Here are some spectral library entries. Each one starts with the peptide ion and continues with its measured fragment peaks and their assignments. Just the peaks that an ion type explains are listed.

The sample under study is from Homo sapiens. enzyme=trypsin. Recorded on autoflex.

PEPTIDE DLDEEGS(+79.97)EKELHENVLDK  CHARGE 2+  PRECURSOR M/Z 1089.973
[374.118,13%] [internal DEE] [375.222,24%] [y3] [602.233,7%] [b5] [699.370,9%] [y6-H2O] [780.349,8%] [y13-H2O^2] [804.888,8%] [y14-H3PO4^2] [853.345,9%] [b14^2] [902.872,8%] [b15^2]
[918.396,18%] [y15^2] [926.931,7%] [y16-H3PO4^2] [1016.921,7%] [b17^2] [1032.478,21%] [y17^2] [1040.983,100%] [p-H3PO4^2] [1081.468,7%] [p-NH3^2] [1353.691,8%] [y11]
Est. probability: 0.99

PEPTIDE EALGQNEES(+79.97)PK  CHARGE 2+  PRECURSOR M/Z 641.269
[244.167,4%] [y2] [296.155,10%] [b3-H2O] [314.174,4%] [b3] [394.131,6%] [y3-NH3] [442.230,13%] [y4-H3PO4] [484.686,5%] [y8^2] [522.193,6%] [y4-H2O] [540.134,4%] [internal NEES(+79.97)]
[541.232,11%] [y9^2] [576.747,4%] [y10^2] [595.284,4%] [b6-H2O] [651.236,5%] [y5-H2O] [669.250,25%] [y5] [685.316,18%] [y6-H3PO4] [766.271,4%] [y6-NH3] [783.289,40%] [y6]
[813.374,7%] [y7-H3PO4] [853.359,5%] [b8-H2O] [870.393,41%] [y8-H3PO4] [893.337,11%] [y7-H2O] [894.320,22%] [y7-NH3] [911.359,7%] [y7] [951.340,10%] [y8-NH3] [968.371,100%] [y8]
[983.483,24%] [y9-H3PO4] [1064.425,4%] [y9-NH3] [1081.468,22%] [y9]
Est. probability: 0.99

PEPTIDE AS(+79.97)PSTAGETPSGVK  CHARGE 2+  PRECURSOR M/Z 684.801
[325.152,2%] [b4-H3PO4] [423.125,1%] [b4] [487.286,5%] [y5] [497.235,4%] [b6-H3PO4] [506.170,1%] [b5-H2O] [524.170,2%] [b5] [556.784,3%] [y12-H2O^2] [565.787,21%] [y12^2]
[577.195,1%] [b6-H2O] [588.333,9%] [y6] [600.300,3%] [y13-H3PO4^2] [600.800,3%] [y13-H3PO4^2+i] [635.814,100%] [p-H3PO4^2] [676.289,2%] [p-NH3^2] [717.366,3%] [y7] [774.399,23%] [y8]
[784.344,2%] [b9-H3PO4] [845.433,19%] [y9] [946.480,11%] [y10] [1015.496,1%] [y11-H2O] [1033.518,10%] [y11] [1130.567,3%] [y12]
Est. probability: 0.99

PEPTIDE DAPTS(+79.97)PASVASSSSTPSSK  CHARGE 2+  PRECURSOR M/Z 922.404
[284.123,5%] [b3] [348.095,6%] [internal PTS(+79.97)-H2O] [366.106,5%] [internal PTS(+79.97)] [418.226,27%] [y4] [454.192,4%] [b5-H3PO4] [519.280,8%] [y5] [534.195,13%] [internal PTS(+79.97)PA] [606.308,12%] [y6]
[681.332,29%] [y15-H3PO4^2] [693.336,14%] [y7] [720.252,6%] [b7] [721.305,4%] [y15-H2O^2] [730.320,4%] [y15^2] [780.372,33%] [y8] [820.353,6%] [y17-H2O^2] [820.867,6%] [y17-NH3^2]
[829.367,100%] [y17^2] [867.405,35%] [y9] [888.339,16%] [b9-H2O] [913.399,7%] [p-H2O^2] [938.440,64%] [y10] [1037.511,24%] [y11] [1124.535,18%] [y12] [1195.574,7%] [y13]
[1292.629,21%] [y14] [1459.619,4%] [y15]
Est. probability: 0.99